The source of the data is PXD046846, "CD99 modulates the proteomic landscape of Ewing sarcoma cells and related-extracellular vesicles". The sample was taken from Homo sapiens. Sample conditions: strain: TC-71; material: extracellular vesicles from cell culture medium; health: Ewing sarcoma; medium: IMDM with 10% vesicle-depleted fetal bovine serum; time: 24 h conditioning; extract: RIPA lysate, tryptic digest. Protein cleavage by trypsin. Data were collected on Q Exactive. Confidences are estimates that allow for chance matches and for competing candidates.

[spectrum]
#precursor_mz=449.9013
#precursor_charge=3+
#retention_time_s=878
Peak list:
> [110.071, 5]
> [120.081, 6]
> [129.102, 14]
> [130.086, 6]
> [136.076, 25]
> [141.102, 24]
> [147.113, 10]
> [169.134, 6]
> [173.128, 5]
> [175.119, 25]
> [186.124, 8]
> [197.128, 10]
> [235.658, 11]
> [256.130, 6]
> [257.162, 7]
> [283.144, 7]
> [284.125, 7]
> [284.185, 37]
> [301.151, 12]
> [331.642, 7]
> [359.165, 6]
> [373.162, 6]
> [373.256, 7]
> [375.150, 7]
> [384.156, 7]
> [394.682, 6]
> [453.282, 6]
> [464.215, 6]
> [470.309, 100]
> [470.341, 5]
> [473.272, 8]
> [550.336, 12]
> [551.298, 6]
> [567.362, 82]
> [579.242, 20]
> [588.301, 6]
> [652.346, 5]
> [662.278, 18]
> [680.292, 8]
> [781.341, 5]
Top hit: [Carbamidomethyl]-KDYDTTPPVVR, 45% or KD[Carbamidomethyl]YDTTPPVVR, 30% or K[Carbamidomethyl]DYDTTPPVVR, 10%
Measured neutral mass: 1346.682 Da
Identified fragments for the leading candidate: 136.076 [immonium Y] | 169.134 [PV-CO internal] | 175.119 [y1] | 186.124 [b1] | 197.128 [PV internal] | 235.658 [y4^2] | 257.162 [y2-NH3] | 283.144 [b2-H2O] | 284.125 [b2-NH3] | 284.185 [y5^2] | 301.151 [b2] | 331.642 [b5-H2O^2] | 373.256 [y3] | 453.282 [y4-NH3] | 464.215 [b3] | 470.309 [y4] | 550.336 [y5-NH3] | 567.362 [y5] | 579.242 [b4] | 662.278 [b5-H2O] | 680.292 [b5] | 781.341 [b6]